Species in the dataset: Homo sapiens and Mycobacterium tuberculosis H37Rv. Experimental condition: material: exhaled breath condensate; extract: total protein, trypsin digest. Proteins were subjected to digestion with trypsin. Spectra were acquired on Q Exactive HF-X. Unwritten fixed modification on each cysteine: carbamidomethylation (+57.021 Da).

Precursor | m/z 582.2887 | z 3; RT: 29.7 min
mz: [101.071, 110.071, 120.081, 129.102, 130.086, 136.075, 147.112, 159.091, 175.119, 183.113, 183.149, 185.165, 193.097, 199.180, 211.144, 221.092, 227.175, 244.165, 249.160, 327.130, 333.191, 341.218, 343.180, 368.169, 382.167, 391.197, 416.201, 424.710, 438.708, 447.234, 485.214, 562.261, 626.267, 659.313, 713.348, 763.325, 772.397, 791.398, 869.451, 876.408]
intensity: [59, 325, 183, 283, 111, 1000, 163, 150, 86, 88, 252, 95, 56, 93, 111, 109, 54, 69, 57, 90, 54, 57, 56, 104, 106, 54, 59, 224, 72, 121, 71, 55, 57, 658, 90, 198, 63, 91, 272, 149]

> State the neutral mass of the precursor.
1743.844 Da, which is the difference m/z − 1.00728 multiplied by 3.

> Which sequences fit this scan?
YGGPNHHLPLPDNWK
Probability correct: 99%

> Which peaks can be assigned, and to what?
m/z 110.071: imm. H
m/z 129.102: y1-H2O
m/z 130.086: y1-NH3
m/z 136.075: imm. Y
m/z 147.112: y1
m/z 159.091: imm. W
m/z 183.149: internal LP-CO
m/z 193.097: a2
m/z 211.144: internal LP
m/z 221.092: b2
m/z 327.130: internal PDN
m/z 333.191: y2
m/z 382.167: b7++
m/z 438.708: b8++
m/z 447.234: y3
m/z 562.261: y4
m/z 626.267: b6
m/z 659.313: y5
m/z 763.325: b7
m/z 772.397: y6
m/z 791.398: y14++
m/z 869.451: y7
m/z 876.408: b8

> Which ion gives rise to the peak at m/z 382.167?
Identity of m/z 382.167: b7++ - the first 7 residues (YGGPNHH), charge 2+.

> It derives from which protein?
Carboxypeptidase N catalytic chain (CPN1, P15169, Homo sapiens), residues 176 to 190.

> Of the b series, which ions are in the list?
b2, b6, b7 and b8.

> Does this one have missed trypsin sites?
No, none.